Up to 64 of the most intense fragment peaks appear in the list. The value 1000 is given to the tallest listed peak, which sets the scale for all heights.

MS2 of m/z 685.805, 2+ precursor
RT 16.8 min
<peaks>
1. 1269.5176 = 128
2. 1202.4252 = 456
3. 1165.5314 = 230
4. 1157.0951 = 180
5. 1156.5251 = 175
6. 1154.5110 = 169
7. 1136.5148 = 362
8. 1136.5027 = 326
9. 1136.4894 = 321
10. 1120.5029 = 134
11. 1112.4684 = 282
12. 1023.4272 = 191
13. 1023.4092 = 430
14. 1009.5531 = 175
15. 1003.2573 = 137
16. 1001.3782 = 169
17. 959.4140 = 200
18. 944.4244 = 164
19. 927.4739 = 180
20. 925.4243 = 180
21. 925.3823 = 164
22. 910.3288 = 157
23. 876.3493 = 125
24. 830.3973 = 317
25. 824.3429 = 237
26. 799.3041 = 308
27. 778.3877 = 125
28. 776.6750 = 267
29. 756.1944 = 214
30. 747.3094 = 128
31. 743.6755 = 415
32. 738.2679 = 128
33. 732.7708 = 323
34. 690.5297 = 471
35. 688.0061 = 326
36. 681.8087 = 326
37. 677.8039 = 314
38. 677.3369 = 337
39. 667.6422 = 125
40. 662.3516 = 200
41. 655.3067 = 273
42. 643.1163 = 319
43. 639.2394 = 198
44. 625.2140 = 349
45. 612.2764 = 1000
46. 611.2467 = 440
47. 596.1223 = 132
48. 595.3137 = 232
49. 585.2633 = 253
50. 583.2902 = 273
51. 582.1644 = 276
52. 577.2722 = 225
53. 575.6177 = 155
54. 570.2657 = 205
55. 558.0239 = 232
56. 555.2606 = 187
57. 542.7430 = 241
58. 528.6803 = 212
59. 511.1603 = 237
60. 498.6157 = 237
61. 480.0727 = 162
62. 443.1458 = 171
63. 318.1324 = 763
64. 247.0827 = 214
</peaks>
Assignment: TDTEDKGEFLSE
Match confidence: secure
Mods: none; Calculated monoisotopic mass: 1369.5885 Da; Explained intensity: 17%; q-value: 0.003; Order not shown by the fragments: T1-D2, E4-G7
Assigned peaks: 318.13 [b3], 612.28 [b11++], 747.31 [b7], 876.35 [b8], 1023.43 [b9], 1136.51 [b10], 1154.51 [y10]

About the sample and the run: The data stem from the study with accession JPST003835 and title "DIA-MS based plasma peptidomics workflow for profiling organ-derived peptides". Sampled organism(s): Mus musculus. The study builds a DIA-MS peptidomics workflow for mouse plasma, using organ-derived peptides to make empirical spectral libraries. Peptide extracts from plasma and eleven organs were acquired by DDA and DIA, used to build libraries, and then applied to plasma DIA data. The sample: material: liver; extract: endogenous peptide extract. Note that the peptides were measured with no protease digestion. The mass spectrometer was timsTOF HT.